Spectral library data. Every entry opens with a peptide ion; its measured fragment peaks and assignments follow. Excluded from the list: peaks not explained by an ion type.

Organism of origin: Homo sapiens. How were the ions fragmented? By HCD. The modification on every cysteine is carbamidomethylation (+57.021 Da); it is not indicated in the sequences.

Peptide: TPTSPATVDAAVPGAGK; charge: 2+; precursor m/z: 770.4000
171.112, 0.15 = a2
186.123, 0.13 = y2-H2O
199.107, 0.12 = b2
204.134, 0.08 = y2
226.118, 0.05 = PGA internal
268.128, 0.07 = PTS-H2O internal
282.143, 0.05 = b3-H2O
283.139, 0.04 = PGAG internal
286.139, 0.05 = PTS internal
300.154, 0.05 = b3
332.192, 0.07 = y4
357.175, 0.05 = TSPA internal
369.176, 0.14 = b4-H2O
387.188, 0.16 = b4
429.245, 1.00 = y5
466.234, 0.04 = b5-H2O
484.240, 0.05 = b5
528.311, 0.08 = y6
537.267, 0.06 = b6-H2O
577.314, 0.13 = y13²⁺
599.349, 0.04 = y7
670.386, 0.07 = y8
719.878, 0.06 = y16²⁺
761.390, 0.16 = precursor-H2O²⁺
785.414, 0.14 = y9
884.480, 0.07 = y10
985.525, 0.13 = y11
1012.491, 0.05 = b11
1056.554, 0.06 = y12
1093.552, 0.05 = b12-H2O
1111.547, 0.08 = b12
1153.621, 0.40 = y13
1240.638, 0.06 = y14
1341.704, 0.06 = y15
ID confidence: near certain

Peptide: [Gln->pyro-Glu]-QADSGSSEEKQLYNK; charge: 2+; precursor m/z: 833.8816
129.102, 1.00 = y1-H2O
130.086, 0.19 = y1-NH3
136.075, 0.46 = immonium Y
147.112, 0.38 = y1
175.071, 0.12 = SS internal
244.127, 0.18 = y2-NH3
261.155, 0.99 = y2
298.104, 0.21 = b3
367.126, 0.12 = b4-H2O
385.135, 0.31 = b4
424.146, 0.40 = b5-H2O
424.219, 0.54 = y3
442.162, 0.13 = b5
511.176, 0.14 = b6-H2O
529.190, 0.18 = b6
533.312, 0.09 = KQLY internal
537.303, 0.39 = y4
613.316, 0.10 = y10²⁺
641.813, 0.14 = y11²⁺
648.325, 0.15 = y5-NH3
665.364, 0.20 = y5
685.331, 0.44 = y12²⁺
742.847, 0.11 = y13²⁺
793.460, 0.19 = y6
824.882, 0.15 = precursor-H2O²⁺
922.514, 0.25 = y7
1112.448, 0.13 = b11-H2O
1130.444, 0.13 = b11
1138.582, 0.37 = y9
1243.554, 0.18 = b12
ID confidence: near certain

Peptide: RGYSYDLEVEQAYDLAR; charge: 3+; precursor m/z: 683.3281
136.076, 0.20 = immonium Y
158.092, 0.03 = y1-NH3
175.119, 0.29 = y1
201.123, 0.16 = DL-CO internal
229.117, 0.20 = DL internal
240.098, 0.19 = EQ-H2O internal
243.133, 0.07 = LE internal
246.156, 0.19 = y2
258.110, 0.05 = EQ internal
279.098, 0.06 = YD internal
342.213, 0.02 = y3-NH3
350.133, 0.06 = AYD internal
357.177, 0.05 = VEQ internal
359.239, 0.55 = y3
409.710, 0.09 = y7-H2O²⁺
446.215, 0.02 = b4-H2O
464.224, 0.08 = b4
474.267, 0.38 = y4
492.726, 0.05 = b8²⁺
637.330, 0.74 = y5
708.366, 0.68 = y6
725.292, 0.03 = b6-NH3
742.315, 0.83 = b6
818.412, 0.09 = y7-H2O
819.403, 0.20 = y7-NH3
836.426, 0.27 = y7
855.398, 0.34 = b7
947.450, 0.05 = y8-H2O
948.448, 0.06 = y8-NH3
956.443, 0.15 = a8
965.471, 0.27 = y8
984.441, 1.00 = b8
1055.517, 0.05 = a9
1064.538, 0.09 = y9
1083.512, 0.23 = b9
1212.553, 0.07 = b10
ID confidence: near certain